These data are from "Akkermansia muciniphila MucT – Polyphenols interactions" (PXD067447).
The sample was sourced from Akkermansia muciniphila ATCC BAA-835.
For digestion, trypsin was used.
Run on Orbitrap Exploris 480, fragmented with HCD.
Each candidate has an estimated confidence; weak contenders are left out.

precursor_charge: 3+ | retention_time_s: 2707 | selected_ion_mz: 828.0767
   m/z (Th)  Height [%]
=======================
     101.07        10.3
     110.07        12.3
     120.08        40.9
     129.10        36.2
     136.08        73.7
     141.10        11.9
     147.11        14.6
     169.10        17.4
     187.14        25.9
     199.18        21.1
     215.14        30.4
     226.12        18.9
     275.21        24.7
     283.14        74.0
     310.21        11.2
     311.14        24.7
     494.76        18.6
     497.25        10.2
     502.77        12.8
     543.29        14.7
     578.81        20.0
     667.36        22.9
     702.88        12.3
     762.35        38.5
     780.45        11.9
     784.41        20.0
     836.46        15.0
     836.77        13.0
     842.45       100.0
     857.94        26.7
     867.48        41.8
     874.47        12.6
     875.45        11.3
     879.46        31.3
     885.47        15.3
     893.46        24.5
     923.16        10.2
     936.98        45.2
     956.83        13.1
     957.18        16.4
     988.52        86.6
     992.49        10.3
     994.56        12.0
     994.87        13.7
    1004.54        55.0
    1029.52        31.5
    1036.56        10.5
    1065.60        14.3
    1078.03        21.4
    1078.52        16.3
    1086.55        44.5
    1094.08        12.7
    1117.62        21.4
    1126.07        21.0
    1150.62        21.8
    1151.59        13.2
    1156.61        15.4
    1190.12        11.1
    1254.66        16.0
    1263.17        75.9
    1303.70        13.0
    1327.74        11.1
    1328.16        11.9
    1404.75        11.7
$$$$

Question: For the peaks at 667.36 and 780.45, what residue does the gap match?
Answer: The two peaks differ by 113.09; this matches leucine or isoleucine (L/I), residue mass 113.08.

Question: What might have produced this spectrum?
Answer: YFNGQSAFYTWLHSIAVNHAR - confident, 99%

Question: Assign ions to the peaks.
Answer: 101.07 immonium Q, 110.07 immonium H, 120.08 immonium F, 136.08 immonium Y, 283.14 a2, 311.14 b2, 497.25 y4, 502.77 y9 2+, 667.36 y6, 702.88 y12 2+, 780.45 y7, 784.41 y13 2+, 857.94 y14 2+, 867.48 y8, 893.46 y15 2+, 936.98 y16 2+, 992.49 y17-NH3 2+, 1004.54 y9, 1029.52 y18 2+, 1078.03 y19-NH3 2+, 1086.55 y19 2+, 1117.62 y10, 1303.70 y11, 1404.75 y12
Probable co-eluting peptide: LLPHLNEGNPALTLEPQLDDDERKLLHSFQLLSDKK/5 at m/z 828.25, with 147.11 y1, 275.21 y2, 874.47 b8, 988.52 b9, 1065.60 y9, 1156.61 b11